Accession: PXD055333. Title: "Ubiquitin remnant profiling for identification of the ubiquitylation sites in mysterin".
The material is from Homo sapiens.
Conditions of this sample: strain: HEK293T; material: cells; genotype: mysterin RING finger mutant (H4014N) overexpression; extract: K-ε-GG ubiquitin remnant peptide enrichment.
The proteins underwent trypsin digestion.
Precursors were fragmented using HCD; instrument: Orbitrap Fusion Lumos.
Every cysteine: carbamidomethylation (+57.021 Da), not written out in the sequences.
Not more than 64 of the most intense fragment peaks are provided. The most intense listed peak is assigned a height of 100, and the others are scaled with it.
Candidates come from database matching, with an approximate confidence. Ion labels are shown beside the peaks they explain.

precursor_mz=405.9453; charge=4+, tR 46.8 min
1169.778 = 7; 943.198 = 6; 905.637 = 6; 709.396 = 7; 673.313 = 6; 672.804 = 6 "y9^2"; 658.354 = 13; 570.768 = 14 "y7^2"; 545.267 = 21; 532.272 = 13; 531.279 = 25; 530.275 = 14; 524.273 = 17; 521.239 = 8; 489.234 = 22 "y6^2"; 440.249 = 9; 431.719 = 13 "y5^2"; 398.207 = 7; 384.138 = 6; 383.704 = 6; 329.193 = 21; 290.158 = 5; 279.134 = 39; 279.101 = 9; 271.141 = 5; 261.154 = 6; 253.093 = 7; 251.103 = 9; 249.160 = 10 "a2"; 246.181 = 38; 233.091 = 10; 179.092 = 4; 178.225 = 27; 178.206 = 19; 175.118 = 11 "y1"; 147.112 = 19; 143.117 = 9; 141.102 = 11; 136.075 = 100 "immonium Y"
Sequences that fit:
1. IYGFYDECK(+114.04)RR (confidence 99%)
Formula: C71H105N21O21S
Calculated mass: 1619.7515 Da
Error: +0.4 ppm
Share of listed intensity explained: 30%
Bonds covered: 5 of 10